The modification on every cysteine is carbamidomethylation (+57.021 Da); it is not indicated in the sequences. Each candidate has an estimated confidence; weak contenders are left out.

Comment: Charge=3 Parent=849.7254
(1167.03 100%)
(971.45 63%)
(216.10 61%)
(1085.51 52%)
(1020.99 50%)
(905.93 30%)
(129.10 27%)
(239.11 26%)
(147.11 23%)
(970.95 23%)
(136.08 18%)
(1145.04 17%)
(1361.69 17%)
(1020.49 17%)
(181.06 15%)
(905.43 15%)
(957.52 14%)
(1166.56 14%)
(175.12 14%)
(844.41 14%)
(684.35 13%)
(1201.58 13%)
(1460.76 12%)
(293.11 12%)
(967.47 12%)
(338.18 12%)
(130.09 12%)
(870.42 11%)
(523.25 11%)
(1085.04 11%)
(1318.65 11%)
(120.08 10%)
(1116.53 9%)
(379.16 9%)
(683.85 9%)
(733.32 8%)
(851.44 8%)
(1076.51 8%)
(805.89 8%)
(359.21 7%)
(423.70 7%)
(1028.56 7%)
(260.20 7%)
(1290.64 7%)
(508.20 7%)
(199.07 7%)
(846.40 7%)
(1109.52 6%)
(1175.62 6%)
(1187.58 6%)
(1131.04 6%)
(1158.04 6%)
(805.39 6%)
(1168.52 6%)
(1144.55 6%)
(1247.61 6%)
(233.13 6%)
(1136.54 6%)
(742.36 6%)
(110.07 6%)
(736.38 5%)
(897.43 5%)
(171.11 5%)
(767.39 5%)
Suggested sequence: SQYEVMAEQN(deam)RKDAEAWFTSR
Probability: 0.75
Alternatives: SQYEVMAEQ(deam)NRKDAEAWFTSR [0.10]
The site of the modification is ambiguous.
Organism: Homo sapiens
Peak annotations (top candidate):
(1167.03 100%) (?)
(971.45 63%) (?)
(216.10 61%) (b2)
(1085.51 52%) (?)
(1020.99 50%) (?)
(905.93 30%) (y15^2 isotope)
(129.10 27%) (?)
(239.11 26%) (?)
(147.11 23%) (?)
(970.95 23%) (y16^2)
(136.08 18%) (immonium Y)
(1145.04 17%) (?)
(1361.69 17%) (?)
(1020.49 17%) (y17^2)
(181.06 15%) (?)
(905.43 15%) (y15^2)
(957.52 14%) (?)
(1166.56 14%) (?)
(175.12 14%) (y1)
(844.41 14%) (?)
(684.35 13%) (y11^2 isotope)
(1201.58 13%) (?)
(1460.76 12%) (?)
(293.11 12%) (?)
(967.47 12%) (y8)
(338.18 12%) (?)
(130.09 12%) (?)
(870.42 11%) (?)
(523.25 11%) (?)
(1085.04 11%) (?)
(1318.65 11%) (?)
(120.08 10%) (immonium F)
(1116.53 9%) (?)
(379.16 9%) (b3)
(683.85 9%) (y11^2)
(733.32 8%) (?)
(851.44 8%) (?)
(1076.51 8%) (?)
(805.89 8%) (y13^2 isotope)
(359.21 7%) (?)
(423.70 7%) (?)
(1028.56 7%) (?)
(260.20 7%) (?)
(1290.64 7%) (?)
(508.20 7%) (b4)
(199.07 7%) (b2-17)
(846.40 7%) (?)
(1109.52 6%) (?)
(1175.62 6%) (?)
(1187.58 6%) (?)
(1131.04 6%) (?)
(1158.04 6%) (y19-17^2)
(805.39 6%) (y13^2)
(1168.52 6%) (?)
(1144.55 6%) (?)
(1247.61 6%) (?)
(233.13 6%) (?)
(1136.54 6%) (?)
(742.36 6%) (?)
(110.07 6%) (?)
(736.38 5%) (?)
(897.43 5%) (?)
(171.11 5%) (?)
(767.39 5%) (y6)

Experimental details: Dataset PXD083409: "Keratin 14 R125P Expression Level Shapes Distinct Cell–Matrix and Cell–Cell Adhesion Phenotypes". Species: Homo sapiens. Experimental condition: material: integrin adhesion complexes from keratinocytes; time: 72 h culture; extract: DTBP-crosslinked integrin adhesion complex isolation, in-gel trypsin digestion. Proteolysis was carried out with trypsin. Instrument = Q Exactive HF.